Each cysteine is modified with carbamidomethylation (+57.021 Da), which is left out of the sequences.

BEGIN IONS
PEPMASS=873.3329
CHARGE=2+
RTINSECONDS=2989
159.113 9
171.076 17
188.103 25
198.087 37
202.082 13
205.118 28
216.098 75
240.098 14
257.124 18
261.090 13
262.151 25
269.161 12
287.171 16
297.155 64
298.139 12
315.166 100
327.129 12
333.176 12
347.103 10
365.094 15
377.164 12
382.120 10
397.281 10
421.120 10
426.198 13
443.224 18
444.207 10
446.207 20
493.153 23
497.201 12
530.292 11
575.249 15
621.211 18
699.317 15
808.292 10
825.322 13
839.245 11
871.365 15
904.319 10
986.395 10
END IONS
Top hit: NTVMECDACGM[Oxidation]QQSV (confidence 0.99)
Mods: oxidation on M11 | Molecular formula: C65H108N20O28S4 | Calculated monoisotopic mass: 1744.6525 Da | Intensity explained: 70% | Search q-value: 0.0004 | Species: Homo sapiens | Peptide ends: one end was not made by the enzyme | Stretches of unproven order: N1-T2, C6-A8, C9-Q12, S14-V15
Identified fragments: 315.17 is b3; 216.10 is b2; 297.16 is b3-H2O; 198.09 is b2-H2O; 205.12 is y2; 188.10 is a2; 493.15 is internal CGM[Oxidation]Q; 446.21 is b4; 257.12 is internal QQ; 443.22 is y4-H2O; 287.17 is a3; 365.09 is internal CGM[Oxidation]; 575.25 is b5; 825.32 is y7; 261.09 is internal ME; 298.14 is b3-NH3; 333.18 is y3; 808.29 is y7-NH3; 421.12 is internal MEC; 904.32 is b8-NH3; 444.21 is y4-NH3; 347.10 is internal CDA

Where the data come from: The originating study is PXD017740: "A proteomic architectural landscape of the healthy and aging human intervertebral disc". Sampled organism(s): Homo sapiens. Conditions of this sample: material: intervertebral disc; extract: 4M guanidine hydrochloride extract, tryptic peptides; fraction: high pH reversed-phase fraction 2. The peptides come from proteins digested with trypsin. MS instrument: Orbitrap Fusion Lumos | fragmentation: HCD.